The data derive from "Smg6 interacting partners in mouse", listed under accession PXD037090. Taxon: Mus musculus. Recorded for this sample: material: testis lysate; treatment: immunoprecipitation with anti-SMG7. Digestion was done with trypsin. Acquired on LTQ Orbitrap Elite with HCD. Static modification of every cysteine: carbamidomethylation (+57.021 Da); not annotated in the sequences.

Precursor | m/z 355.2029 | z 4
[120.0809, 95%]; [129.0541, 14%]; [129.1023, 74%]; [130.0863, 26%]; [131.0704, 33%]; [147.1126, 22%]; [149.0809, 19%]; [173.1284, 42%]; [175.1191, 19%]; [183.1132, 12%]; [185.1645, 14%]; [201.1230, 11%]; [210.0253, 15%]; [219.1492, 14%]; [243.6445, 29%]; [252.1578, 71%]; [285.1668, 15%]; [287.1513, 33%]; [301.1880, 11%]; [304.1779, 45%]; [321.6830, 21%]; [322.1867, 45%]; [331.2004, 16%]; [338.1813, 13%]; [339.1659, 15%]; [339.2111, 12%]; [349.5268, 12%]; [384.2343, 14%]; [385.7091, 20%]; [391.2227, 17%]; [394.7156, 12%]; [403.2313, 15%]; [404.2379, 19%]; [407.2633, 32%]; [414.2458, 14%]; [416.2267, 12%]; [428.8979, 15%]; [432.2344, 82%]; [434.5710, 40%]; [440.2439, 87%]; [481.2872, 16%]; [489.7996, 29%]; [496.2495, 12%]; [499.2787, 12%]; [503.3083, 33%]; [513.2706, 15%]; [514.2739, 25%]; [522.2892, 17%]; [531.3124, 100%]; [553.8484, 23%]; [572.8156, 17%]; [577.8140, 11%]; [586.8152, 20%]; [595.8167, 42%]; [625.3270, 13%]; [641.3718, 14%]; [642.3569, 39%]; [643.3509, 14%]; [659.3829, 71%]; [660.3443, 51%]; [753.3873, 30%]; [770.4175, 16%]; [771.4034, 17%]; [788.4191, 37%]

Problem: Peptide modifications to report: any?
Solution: No, none to report.

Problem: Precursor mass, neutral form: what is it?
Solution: That works out to 1416.782 Da: (m/z − 1.00728) × 4.

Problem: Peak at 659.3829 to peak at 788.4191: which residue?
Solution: The step is 129.0362; glutamate (E) has residue mass 129.0426 and matches it.

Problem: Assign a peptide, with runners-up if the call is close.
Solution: VFRQVEQVREK
Confidence in the match: firm, 99%
Lower-ranked matches: n/a

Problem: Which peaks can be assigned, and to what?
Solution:
* 120.08 = F immonium
* 440.24 = y10³⁺
* 432.23 = int. FRQ
* 129.10 = y1-H2O
* 659.38 = y5
* 642.36 = y5-NH3
* 788.42 = y6
* 130.09 = y1-NH3
* 514.27 = b4-NH3
* 147.11 = y1
* 321.68 = y5-NH3²⁺
* 385.71 = y6-H2O²⁺
* 771.40 = y6-NH3
* 391.22 = y9³⁺
* 770.42 = y6-H2O
* 384.23 = int. RQV
* 219.15 = a2
* 641.37 = y5-H2O
* 414.25 = y3-H2O
* 499.28 = y8-H2O²⁺
* 394.72 = y6²⁺
* 577.81 = y9-NH3²⁺

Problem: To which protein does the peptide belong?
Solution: Dipeptidase 3 (Dpep3, Q9DA79), residues 401 to 411.